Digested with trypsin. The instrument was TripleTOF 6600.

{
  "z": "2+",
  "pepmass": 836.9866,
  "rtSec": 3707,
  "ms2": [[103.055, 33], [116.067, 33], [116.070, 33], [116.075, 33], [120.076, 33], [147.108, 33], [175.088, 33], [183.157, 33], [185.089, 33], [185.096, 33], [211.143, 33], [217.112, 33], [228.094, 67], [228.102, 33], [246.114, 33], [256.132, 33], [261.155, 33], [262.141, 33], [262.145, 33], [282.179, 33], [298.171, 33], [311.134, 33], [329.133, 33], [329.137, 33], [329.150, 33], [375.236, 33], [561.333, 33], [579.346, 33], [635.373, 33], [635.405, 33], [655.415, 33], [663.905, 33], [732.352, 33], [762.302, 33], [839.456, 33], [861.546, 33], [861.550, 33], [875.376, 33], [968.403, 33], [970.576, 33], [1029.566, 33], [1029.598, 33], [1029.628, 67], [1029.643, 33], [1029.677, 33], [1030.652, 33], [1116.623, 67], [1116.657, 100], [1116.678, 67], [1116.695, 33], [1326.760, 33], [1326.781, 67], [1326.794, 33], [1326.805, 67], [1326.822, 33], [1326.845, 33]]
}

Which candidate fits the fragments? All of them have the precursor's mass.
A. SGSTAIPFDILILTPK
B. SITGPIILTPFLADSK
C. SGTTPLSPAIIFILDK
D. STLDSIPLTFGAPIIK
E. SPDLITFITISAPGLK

Best fit: C
b and y ions matched in the spectrum: 2 for A, 1 for B, 10 for C, 1 for D and 2 for E.

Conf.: good, 90%
Peak identities: 147.108 = y1, 228.094 = b3-H2O, 246.114 = b3, 256.132 = int SPA, 262.141 = y2, 282.179 = int PAI, 298.171 = int PLS, 329.150 = b4-H2O, 375.236 = y3, 579.346 = int PLSPAI, 635.373 = y5, 655.415 = y12-NH3^2+, 663.905 = y12^2+, 861.546 = y7, 1029.628 = y9, 1116.657 = y10, 1326.805 = y12